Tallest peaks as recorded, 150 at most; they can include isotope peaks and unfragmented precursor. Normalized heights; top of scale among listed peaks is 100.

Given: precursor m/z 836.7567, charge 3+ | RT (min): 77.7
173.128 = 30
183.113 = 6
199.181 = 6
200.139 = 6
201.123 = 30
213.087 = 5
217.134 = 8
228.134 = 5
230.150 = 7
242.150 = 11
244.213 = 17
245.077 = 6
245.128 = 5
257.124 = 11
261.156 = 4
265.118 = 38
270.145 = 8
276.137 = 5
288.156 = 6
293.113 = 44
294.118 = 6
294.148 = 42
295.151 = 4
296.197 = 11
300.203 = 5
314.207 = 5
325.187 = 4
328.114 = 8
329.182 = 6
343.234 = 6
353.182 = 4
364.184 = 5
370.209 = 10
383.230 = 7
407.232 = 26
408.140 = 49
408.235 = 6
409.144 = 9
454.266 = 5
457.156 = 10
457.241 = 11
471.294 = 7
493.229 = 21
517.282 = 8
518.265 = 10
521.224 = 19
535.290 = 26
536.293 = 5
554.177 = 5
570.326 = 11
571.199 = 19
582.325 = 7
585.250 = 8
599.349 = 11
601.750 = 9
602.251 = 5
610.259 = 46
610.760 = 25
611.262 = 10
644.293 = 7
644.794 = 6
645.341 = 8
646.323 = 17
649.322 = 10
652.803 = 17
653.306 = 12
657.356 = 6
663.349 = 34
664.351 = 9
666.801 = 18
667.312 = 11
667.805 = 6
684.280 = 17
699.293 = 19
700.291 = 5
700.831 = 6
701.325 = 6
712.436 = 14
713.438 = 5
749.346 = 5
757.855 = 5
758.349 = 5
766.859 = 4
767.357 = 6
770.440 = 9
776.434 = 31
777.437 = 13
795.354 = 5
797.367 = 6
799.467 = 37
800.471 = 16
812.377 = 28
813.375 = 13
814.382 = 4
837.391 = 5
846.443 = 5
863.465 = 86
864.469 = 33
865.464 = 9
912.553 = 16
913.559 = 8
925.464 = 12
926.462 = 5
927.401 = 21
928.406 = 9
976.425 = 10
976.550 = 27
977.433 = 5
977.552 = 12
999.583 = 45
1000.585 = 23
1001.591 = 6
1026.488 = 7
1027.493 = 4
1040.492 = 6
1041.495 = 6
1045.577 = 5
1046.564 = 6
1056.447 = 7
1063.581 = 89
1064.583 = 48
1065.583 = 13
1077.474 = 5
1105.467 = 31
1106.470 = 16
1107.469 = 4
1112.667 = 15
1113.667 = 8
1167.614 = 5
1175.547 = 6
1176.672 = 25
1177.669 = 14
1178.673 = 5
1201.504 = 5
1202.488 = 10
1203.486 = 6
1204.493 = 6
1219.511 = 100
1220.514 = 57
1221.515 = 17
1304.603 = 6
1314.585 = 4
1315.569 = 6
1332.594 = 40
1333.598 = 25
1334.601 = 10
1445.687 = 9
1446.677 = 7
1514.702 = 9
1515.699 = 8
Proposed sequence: YEDIKPDDENLLSLSLQQIM[+15.9949]K (99%)
Mods: oxidation on M20 | Precursor error: +0.7 ppm | Intensity explained: 82% | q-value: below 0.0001 | Protein: Dynamin-like protein (EHI_052740, C4M3R5) | Neutral mass: 2507.248 Da | Order not fixed by the main ion series: Y1-E2, P6-D8, M20-K21
Fragment ions:
mz,ion
173.128,LS-CO internal
183.113,LS-H2O internal
200.139,NL-CO internal
201.123,LS internal
213.087,PD internal
228.134,NL internal
230.150,y2-CH4SO
242.150,LQ internal
245.077,ED internal
257.124,QQ internal
265.118,a2
270.145,SLS-H2O internal
276.137,y2-H2O
288.156,SLS internal
293.113,b2
294.118,b2 isotope
294.148,y2
295.151,y2 isotope
296.197,LLS-H2O internal
314.207,LLS internal
328.114,PDD internal
329.182,SLQ internal
343.234,y3-CH4SO
370.209,LQQ internal
407.232,y3
408.140,b3
408.235,y3 isotope
409.144,b3 isotope
454.266,DIKP internal
457.156,PDDE internal
457.241,SLQQ internal
471.294,y4-CH4SO
493.229,a4
517.282,y4-H2O
518.265,y4-NH3
521.224,b4
535.290,y4
536.293,y4 isotope
571.199,PDDEN internal
599.349,y5-CH4SO
601.750,b10-NH3++
602.251,b10-NH3++ isotope
610.259,b10++
610.760,b10++ isotope
611.262,b10++ 2nd isotope
646.323,y5-NH3
649.322,b5
663.349,y5
664.351,y5 isotope
666.801,b11++
684.280,PDDENL internal
712.436,y6-CH4SO
713.438,y6-CH4SO isotope
757.855,b13-H2O++
766.859,b13++
767.357,b13++ isotope
776.434,y6
777.437,y6 isotope
799.467,y7-CH4SO
800.471,y7-CH4SO isotope
846.443,y7-NH3
863.465,y7
864.469,y7 isotope
912.553,y8-CH4SO
913.559,y8-CH4SO isotope
976.425,b8
976.550,y8
977.433,b8 isotope
977.552,y8 isotope
999.583,y9-CH4SO
1000.585,y9-CH4SO isotope
1001.591,y9-CH4SO 2nd isotope
1045.577,y9-H2O
1046.564,y9-NH3
1063.581,y9
1064.583,y9 isotope
1065.583,y9 2nd isotope
1077.474,a9
1105.467,b9
1106.470,b9 isotope
1107.469,b9 2nd isotope
1112.667,y10-CH4SO
1113.667,y10-CH4SO isotope
1176.672,y10
1177.669,y10 isotope
1178.673,y10 2nd isotope
1201.504,b10-H2O
1202.488,b10-NH3
1203.486,b10-NH3 isotope
1204.493,b10-NH3 2nd isotope
1219.511,b10
1220.514,b10 isotope
1221.515,b10 2nd isotope
1304.603,a11
1314.585,b11-H2O
1315.569,b11-NH3
1332.594,b11
1333.598,b11 isotope
1334.601,b11 2nd isotope
1445.687,b12
1514.702,b13-H2O
1515.699,b13-H2O isotope

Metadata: Origin (species): Entamoeba histolytica HM-1:IMSS. Recorded for this sample: strain: HM-1:IMSS; material: trophozoites; genotype: HA-EhRacM overexpression; treatment: DSP crosslinking; medium: BIS medium; extract: anti-HA co-immunoprecipitation eluate. Digestion was done with trypsin. Instrument | Orbitrap Fusion Lumos.